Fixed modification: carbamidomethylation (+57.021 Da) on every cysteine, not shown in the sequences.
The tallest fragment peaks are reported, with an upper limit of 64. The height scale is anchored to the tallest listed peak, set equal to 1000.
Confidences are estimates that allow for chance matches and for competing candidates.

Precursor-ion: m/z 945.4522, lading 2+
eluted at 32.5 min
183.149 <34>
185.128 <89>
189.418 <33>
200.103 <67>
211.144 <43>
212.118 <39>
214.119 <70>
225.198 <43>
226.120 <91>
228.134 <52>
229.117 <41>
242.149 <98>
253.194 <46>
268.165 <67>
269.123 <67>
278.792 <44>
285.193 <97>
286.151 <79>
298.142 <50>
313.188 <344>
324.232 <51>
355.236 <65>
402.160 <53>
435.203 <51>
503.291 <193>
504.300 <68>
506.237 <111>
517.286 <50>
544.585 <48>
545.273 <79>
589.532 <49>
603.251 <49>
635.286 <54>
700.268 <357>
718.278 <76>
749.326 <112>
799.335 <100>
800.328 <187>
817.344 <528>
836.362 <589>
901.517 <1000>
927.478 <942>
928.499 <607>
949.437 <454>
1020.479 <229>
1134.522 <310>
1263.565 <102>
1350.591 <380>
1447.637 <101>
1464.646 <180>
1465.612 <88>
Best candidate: LAAGLNSENALSNEAMER - 0.99
Elemental formula: C76H128N24O30S; Error: -2.7 ppm; Cleavages seen: 13 of 17; Measured neutral mass: 1888.890 Da
Annotated peaks: 185.13 = b(2)+, 200.10 = internal AAG, 242.15 = internal AGL, 285.19 = a(4)+, 286.15 = y(2)-H2O+, 313.19 = b(4)+, 402.16 = internal SENA, 435.20 = y(3)+, 506.24 = y(4)+, 635.29 = y(5)+, 749.33 = y(6)+, 836.36 = y(7)+, 949.44 = y(8)+, 1020.48 = y(9)+, 1134.52 = y(10)+, 1263.57 = y(11)+, 1350.59 = y(12)+, 1447.64 = y(13)-NH3+, 1464.65 = y(13)+

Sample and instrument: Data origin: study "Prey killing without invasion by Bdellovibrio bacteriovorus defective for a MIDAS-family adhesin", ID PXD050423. Conditions of this sample: organism: Escherichia coli prey with Bdellovibrio bacteriovorus predator; strain: B. bacteriovorus HD100 Δbd0875 on E. coli S17-1; material: empty bdelloplasts enriched by Percoll gradient; genotype: predator deletion of bd0875 (MIDAS adhesin). The protein sample was treated with trypsin for digestion. Peptides were fragmented with HCD and the spectra were recorded on Q Exactive.